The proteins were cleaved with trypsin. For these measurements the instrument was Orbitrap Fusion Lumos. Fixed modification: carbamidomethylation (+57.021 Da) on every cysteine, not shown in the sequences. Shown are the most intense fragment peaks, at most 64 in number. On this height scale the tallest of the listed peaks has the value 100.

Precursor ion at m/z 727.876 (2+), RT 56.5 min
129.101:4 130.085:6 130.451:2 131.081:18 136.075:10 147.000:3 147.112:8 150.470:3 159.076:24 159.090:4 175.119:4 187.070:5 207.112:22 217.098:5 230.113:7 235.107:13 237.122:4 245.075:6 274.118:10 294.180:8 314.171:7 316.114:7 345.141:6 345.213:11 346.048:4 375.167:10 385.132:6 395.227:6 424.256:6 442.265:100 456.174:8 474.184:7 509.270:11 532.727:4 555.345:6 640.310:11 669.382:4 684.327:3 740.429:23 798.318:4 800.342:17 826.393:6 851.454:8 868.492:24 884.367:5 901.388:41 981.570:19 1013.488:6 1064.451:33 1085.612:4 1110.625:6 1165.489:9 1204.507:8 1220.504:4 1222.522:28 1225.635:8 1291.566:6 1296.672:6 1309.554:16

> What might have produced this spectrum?
SAADELQANLPPTK
Certainty: high
Next best: none

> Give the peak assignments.
y4 (442.265), y8 (868.492), b2 (159.076), y7 (740.429), y9 (981.570), a2 (131.081), y3 (345.213), y1 (147.112), y8-NH3 (851.454), y11 (1225.635), b5-H2O (456.174), b5 (474.184), int(ADE) (316.114), b3 (230.113), int(DE) (245.075), y1-NH3 (130.085), y10 (1110.625), y4-H2O (424.256), y12 (1296.672), b4 (345.141), y5 (555.345), b10 (1013.488), int(AD) (187.070), y1-H2O (129.101), y6 (669.382)
Another precursor seems to contribute: FSGTYTCMNTFK [z=2] - b2 (235.107), y2 (294.180), y3 (395.227), y4 (509.270), y5 (640.310), y6 (800.342), y7 (901.388), y8 (1064.451), y10 (1222.522), y11 (1309.554)